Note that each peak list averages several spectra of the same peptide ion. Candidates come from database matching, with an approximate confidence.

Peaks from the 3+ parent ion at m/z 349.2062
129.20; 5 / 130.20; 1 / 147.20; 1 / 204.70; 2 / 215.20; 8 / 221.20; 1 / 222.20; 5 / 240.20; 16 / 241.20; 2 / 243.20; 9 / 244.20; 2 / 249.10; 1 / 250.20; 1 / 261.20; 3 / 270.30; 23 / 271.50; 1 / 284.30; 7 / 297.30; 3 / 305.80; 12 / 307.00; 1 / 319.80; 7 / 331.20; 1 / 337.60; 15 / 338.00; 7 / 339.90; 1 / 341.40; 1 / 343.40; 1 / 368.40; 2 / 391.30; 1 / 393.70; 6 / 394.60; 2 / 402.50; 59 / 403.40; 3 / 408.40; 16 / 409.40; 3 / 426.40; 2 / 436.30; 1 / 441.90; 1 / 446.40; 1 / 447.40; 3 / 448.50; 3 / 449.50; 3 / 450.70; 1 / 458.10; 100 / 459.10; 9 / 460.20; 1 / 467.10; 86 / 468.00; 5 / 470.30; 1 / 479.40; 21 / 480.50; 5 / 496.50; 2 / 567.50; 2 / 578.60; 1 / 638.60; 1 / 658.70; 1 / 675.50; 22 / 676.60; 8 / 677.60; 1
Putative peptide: IEKPVAFNK - 0.99
Calculated monoisotopic mass: 1044.5968 Da
Matched intensity: 73%
Bond coverage: 6 of 8
Order taken from the database: P4-V5, N8-K9
Assignments: y1-H2O 129.20, y3++ 204.70, a2 215.20, y4++ 240.20, b2 243.20, y2 261.20, b5++ 284.30, b6++ 319.80, y7++ 402.50, y3 408.40, y3 isotope 409.40, y8-H2O++ 458.10, y8++ 467.10, y4 479.40, y4 isotope 480.50, y6 675.50, y6 isotope 676.60

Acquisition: The biological source of the sample is Gallus gallus. MS/MS fragmentation: CID. Fragment masses are of low resolution, good to about 0.5 m/z.